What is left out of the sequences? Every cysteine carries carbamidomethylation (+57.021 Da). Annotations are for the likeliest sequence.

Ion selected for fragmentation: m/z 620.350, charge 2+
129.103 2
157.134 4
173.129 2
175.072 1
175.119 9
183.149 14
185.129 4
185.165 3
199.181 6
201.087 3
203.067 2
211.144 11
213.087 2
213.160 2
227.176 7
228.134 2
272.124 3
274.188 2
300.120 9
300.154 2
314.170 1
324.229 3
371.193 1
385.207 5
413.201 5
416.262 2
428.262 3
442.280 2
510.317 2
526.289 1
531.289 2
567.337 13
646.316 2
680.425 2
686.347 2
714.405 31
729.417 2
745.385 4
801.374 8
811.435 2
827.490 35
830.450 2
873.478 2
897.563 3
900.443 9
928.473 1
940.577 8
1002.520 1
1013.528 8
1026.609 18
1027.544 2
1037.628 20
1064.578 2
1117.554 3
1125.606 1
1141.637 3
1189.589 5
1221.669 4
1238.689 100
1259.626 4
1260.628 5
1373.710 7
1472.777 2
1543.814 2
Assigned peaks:
175.119	y_1 +R
274.188	y_2 +V
442.280	y_4 +PA
686.347	y_6 +DE
801.374	y_7 +D
900.443	y_8 +V
1013.528	y_9 +I
227.176	b_2 +IL
199.181	a_2
Candidate: ILIVDDEPAVR (probable)
PTMs: none | Bonds covered: 7 of 10 | Protein's organism: Streptomyces rimosus | Neutral mass: 1238.685 Da | Residues whose order the peaks leave open: D6-E7, P8-A9

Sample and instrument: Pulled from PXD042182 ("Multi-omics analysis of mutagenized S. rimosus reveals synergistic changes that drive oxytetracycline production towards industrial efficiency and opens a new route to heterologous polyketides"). Material from Streptomyces rimosus subsp. rimosus was analysed. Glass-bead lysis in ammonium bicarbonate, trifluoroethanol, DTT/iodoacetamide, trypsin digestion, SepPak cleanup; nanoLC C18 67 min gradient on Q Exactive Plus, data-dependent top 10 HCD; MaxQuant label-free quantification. Sample details: material: cells. Protein digestion was performed with trypsin. Note that fragments of known charge are reported as if singly charged.